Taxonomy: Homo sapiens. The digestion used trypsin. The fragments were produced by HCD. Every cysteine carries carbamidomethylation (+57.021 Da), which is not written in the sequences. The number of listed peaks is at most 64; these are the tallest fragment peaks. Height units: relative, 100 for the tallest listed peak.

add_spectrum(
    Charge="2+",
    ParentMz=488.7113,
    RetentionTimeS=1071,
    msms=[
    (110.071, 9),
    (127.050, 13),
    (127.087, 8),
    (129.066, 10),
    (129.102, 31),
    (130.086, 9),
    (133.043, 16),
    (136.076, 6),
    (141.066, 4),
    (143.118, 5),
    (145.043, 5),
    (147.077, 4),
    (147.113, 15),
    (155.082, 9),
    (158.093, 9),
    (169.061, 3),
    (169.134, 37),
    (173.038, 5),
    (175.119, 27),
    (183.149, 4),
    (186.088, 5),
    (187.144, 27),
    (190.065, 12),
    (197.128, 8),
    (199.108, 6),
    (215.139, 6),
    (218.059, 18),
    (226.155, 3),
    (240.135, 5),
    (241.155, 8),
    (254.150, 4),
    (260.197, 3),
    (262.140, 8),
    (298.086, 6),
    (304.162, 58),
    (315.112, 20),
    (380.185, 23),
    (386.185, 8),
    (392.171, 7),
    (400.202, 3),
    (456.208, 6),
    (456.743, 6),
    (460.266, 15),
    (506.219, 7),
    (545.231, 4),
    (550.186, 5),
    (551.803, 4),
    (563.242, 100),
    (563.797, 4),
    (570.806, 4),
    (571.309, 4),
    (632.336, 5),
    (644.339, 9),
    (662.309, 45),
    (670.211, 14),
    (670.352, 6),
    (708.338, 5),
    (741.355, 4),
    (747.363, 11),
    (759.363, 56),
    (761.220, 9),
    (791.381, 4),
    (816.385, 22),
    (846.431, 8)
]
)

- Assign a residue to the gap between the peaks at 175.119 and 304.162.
  The spacing comes out at 129.043. That corresponds to glutamate (E), residue mass 129.043.

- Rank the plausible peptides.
  CGPVGSDER (secure)

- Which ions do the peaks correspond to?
  127.087 (internal-GP-CO), 133.043 (a1), 155.082 (internal-GP), 158.093 (y1-NH3), 169.134 (internal-PV-CO), 175.119 (y1), 190.065 (a2), 197.128 (internal-PV), 218.059 (b2), 254.150 (internal-GPV), 304.162 (y2), 315.112 (b3), 380.185 (y7++), 456.208 (internal-PVGSD), 506.219 (y4), 545.231 (y5-H2O), 563.242 (y5), 662.309 (y6), 741.355 (y7-H2O), 759.363 (y7), 816.385 (y8)

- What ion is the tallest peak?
  The peak at m/z 563.242 is y5: the last 5 residues (GSDER), charge 1+.

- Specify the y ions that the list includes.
  y1, y2, y4, y5, y6, y7 and y8.

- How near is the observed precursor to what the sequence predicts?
  The theoretical m/z is 488.7113, which gives an error of +0.1 ppm.